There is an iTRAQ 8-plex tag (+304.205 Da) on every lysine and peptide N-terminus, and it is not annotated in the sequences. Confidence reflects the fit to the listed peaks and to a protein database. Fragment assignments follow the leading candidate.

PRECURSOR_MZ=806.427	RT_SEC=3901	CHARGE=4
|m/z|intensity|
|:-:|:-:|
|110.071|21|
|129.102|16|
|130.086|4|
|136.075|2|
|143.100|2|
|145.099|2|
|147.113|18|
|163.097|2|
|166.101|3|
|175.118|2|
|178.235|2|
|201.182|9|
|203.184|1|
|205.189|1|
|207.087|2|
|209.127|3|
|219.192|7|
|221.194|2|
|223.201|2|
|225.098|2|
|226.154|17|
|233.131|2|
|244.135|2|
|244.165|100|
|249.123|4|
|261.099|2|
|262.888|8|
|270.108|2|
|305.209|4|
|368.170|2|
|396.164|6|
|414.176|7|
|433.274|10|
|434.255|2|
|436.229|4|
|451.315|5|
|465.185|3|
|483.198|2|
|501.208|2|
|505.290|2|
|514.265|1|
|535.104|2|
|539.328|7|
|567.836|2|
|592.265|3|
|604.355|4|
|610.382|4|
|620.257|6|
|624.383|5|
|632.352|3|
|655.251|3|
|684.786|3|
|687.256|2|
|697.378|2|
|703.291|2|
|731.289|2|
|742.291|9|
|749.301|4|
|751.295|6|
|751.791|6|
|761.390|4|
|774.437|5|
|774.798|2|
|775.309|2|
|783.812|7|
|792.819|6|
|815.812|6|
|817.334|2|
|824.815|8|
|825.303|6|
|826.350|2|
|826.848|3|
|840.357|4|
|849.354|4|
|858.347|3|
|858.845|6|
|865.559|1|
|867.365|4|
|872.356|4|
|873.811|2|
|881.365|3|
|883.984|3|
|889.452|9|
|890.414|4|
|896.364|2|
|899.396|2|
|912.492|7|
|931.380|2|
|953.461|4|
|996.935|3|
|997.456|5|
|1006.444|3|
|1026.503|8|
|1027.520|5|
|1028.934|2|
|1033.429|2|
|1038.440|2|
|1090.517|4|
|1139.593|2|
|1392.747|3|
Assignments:
imm(H)	110.071
y(1)	175.118
b(1)	433.274
y(4)	436.229
b(4)^2	539.328
b(5)^2	567.836
b(6)^2	624.383
y(6)-CH4SO	632.352
y(7)-CH4SO	761.390
b(2)	865.559
b(10)^2	883.984
y(8)-CH4SO	889.452
b(11)^2	912.492
y(8)	953.461
y(9)	1090.517
y(10)-CH4SO	1139.593
y(13)-CH4SO	1392.747
Leading candidate: QKPDGIFQEDGPVIHQEM(ox)IGGFR
ID confidence: 0.90
Mods: oxidation on M18
Formula: C129[13C]14H224N38[15N]2O42S
Share of listed intensity explained: 18%
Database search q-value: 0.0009
Order taken from the database: P3-D4, F7-D10, P12-I14, Q16-I19, G20-F22

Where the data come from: Sample source (organism): Bos taurus. Sample conditions: material: serum; extract: abundant protein depletion (ProteoMiner), tryptic peptides. Proteolysis: trypsin. Acquisition: HCD on LTQ Orbitrap.